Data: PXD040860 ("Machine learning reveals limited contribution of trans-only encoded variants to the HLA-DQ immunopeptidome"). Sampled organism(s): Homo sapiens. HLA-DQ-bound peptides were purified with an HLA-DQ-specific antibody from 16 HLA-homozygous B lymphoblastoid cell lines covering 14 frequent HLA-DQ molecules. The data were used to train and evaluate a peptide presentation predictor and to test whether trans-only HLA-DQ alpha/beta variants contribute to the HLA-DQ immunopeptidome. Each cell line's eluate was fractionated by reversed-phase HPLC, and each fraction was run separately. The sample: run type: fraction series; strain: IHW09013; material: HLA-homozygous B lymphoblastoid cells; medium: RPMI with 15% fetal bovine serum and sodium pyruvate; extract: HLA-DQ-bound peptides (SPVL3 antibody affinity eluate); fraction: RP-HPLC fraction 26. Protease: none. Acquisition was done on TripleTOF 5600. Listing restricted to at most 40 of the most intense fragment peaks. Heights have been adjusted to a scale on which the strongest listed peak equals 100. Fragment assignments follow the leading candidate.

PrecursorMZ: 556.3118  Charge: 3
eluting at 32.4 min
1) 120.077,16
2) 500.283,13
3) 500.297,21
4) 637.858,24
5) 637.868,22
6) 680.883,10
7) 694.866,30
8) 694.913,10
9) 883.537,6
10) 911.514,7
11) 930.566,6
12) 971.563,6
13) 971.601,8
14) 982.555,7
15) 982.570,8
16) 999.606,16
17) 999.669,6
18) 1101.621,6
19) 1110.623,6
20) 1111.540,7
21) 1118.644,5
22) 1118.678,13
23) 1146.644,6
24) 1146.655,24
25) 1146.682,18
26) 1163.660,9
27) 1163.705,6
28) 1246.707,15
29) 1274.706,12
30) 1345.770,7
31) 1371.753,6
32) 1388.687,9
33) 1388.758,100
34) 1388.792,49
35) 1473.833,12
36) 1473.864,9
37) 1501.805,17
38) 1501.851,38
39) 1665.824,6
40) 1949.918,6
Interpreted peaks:
* 999.606 = b9
* 500.297 = b9²⁺
* 1146.655 = b10
* 1274.706 = b11
* 637.858 = b11²⁺
* 1388.758 = b12
* 694.866 = b12²⁺
* 1501.851 = b13
* 911.514 = b8-NH3
* 982.555 = b9-NH3
* 1371.753 = b12-NH3
* 971.601 = a9
* 1246.707 = a11
* 1473.833 = a13
Candidate: RFLNRAAVAFQNLF
Reliability: 0.90
PTMs: none
Calculated mass: 1665.9103 Da
Error: +1.9 ppm
Explained intensity: 53%
From protein: SREBP regulating gene protein (SPRING1, Q9H741)
Position in protein: 146-159
Species: Homo sapiens
Order taken from the database: R1-A9